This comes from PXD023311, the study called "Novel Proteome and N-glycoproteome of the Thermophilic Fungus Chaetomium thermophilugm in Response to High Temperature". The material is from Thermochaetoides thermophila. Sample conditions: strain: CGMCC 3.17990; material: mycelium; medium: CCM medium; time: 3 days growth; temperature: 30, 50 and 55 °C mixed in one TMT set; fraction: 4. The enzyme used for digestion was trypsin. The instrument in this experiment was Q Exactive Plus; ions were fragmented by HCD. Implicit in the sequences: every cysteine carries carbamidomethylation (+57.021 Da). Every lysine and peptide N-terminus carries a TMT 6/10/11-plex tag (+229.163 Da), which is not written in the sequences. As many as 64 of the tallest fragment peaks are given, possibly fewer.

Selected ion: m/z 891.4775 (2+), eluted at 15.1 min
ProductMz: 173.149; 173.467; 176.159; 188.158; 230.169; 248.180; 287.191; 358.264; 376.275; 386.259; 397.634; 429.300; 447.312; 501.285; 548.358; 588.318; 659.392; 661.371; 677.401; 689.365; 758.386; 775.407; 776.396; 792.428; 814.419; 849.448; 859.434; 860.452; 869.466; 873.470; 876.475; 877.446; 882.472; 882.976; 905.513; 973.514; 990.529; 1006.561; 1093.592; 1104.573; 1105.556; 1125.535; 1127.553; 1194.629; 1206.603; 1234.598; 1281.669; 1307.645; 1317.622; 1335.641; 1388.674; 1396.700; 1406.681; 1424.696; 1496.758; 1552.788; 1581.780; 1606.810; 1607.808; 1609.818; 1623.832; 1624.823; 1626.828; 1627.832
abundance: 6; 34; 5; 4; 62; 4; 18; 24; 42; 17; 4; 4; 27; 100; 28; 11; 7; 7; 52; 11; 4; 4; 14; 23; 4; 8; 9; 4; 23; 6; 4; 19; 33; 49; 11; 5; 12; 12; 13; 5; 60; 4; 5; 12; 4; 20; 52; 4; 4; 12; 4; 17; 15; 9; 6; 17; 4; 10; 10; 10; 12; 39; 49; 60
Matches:
#1 GVDSTSTLDETAK - almost certain
Molecular formula: C69[13C]8H130N16[15N]2O29
Theoretical neutral mass: 1780.9460 Da
Precursor error: -3.1 ppm
Matched intensity: 71%
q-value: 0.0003
Source protein: Thiamine biosynthetic bifunctional enzyme-like protein (CTHT_0024040, G0S545)
Taxon: Chaetomium thermophilum
Order not fixed by the main ion series: none
Ions assigned:
b3+: 501.285
whole tag: 230.169
b9+: 1105.556
y4+: 677.401
y10+: 1281.669
prec-H2O++ isotope: 882.976
y1+: 376.275
prec-H2O++: 882.472
y3+: 548.358
y2+: 447.312
a2+: 358.264
y5+: 792.428
b10+: 1234.598
b7+: 877.446
b1+: 287.191
y11+: 1396.700
b2+: 386.259
b12+: 1406.681
b6+: 776.396
y8+: 1093.592
b8+: 990.529
y9+: 1194.629
b11+: 1335.641
y7+: 1006.561
y6+: 905.513
b5+: 689.365
b4+: 588.318
b7-H2O+: 859.434
a7+: 849.448
a5+: 661.371
y4-H2O+: 659.392
b12-H2O+: 1388.674
a10+: 1206.603
a11+: 1307.645
b11-H2O+: 1317.622
b6-H2O+: 758.386
y5-NH3+: 775.407
y2-H2O+: 429.300